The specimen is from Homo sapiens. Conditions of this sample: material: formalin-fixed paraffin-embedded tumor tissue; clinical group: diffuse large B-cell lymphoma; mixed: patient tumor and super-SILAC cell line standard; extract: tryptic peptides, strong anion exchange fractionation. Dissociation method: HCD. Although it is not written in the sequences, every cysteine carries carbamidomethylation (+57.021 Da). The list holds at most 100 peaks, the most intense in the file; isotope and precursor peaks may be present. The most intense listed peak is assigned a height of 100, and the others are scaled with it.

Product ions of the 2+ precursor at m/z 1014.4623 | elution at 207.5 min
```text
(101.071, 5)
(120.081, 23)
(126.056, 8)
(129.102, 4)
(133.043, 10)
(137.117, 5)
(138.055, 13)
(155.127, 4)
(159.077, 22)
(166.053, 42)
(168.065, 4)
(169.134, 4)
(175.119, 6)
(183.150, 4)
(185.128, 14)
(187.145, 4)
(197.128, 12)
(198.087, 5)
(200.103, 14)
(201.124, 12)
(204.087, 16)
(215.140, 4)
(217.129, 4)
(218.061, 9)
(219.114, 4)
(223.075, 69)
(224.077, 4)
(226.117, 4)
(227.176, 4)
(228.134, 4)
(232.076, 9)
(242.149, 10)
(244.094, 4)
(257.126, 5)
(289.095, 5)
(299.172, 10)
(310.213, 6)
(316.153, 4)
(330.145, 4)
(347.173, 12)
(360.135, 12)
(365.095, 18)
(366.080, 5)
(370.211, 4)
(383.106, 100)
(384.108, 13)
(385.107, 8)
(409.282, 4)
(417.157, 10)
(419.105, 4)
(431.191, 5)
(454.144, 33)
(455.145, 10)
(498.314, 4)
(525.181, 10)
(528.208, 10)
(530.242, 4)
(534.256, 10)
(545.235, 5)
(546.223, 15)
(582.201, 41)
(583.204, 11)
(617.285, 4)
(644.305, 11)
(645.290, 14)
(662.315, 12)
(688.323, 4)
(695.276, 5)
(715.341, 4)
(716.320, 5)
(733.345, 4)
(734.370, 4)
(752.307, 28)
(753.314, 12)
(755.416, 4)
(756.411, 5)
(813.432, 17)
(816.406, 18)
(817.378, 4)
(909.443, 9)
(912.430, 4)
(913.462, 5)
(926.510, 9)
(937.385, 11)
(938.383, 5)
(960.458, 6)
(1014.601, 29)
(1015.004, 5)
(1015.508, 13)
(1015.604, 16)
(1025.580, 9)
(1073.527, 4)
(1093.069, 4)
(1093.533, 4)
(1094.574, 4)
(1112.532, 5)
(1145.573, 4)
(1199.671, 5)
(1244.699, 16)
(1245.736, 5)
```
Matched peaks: 166.053 y1 +M(ox); 223.075 y2 +G; 383.106 y3 +C; 454.144 y4 +A; 525.181 y5 +A; 582.201 y6 +G; 752.307 y8 +GL; 937.385 y10 +GQ; 200.103 b2 +QA; 347.173 b3 +F; 662.315 b6 +TDV; 733.345 b7 +A; 159.077 y2-CH4SO; 365.095 y3-H2O; 330.145 b3-NH3; 431.191 b4-NH3; 545.235 b5-H2O; 546.223 b5-NH3; 644.305 b6-H2O; 645.290 b6-NH3; 715.341 b7-H2O; 716.320 b7-NH3; 817.378 b8-NH3; 1073.527 b11-H2O; 101.071 a1; 201.124 int. SL; 218.061 int. CG; 219.114 int. AF; 228.134 int. GLG; 232.076 int. AC; 242.149 int. LGA; 289.095 int. ACG; 299.172 int. LGQ; 316.153 int. TDV; 360.135 int. GAAC; 120.081 imm. F; 133.043 imm. C(cam); 224.077 y2 iso1; 384.108 y3 iso1; 455.145 y4 iso1; 583.204 y6 iso1; 753.314 y8 iso1; 938.383 y10 iso1
Assignment: QAFTDVATGSLGQGLGAACGM(ox)
Match confidence: 0.99
Runners-up: none
Modifications: oxidation on M21
Calculated monoisotopic mass: 2026.9088 Da
Precursor error: +0.6 ppm
Explained intensity: 62%
Backbone bonds with an ion: 12 of 20
Protein: Transketolase (TKT, P29401)
Protein positions: 115-135
Organism: Homo sapiens
Residues the ladder does not order: Q1-A2, T4-V6, T8-L11, G12-Q13, G14-L15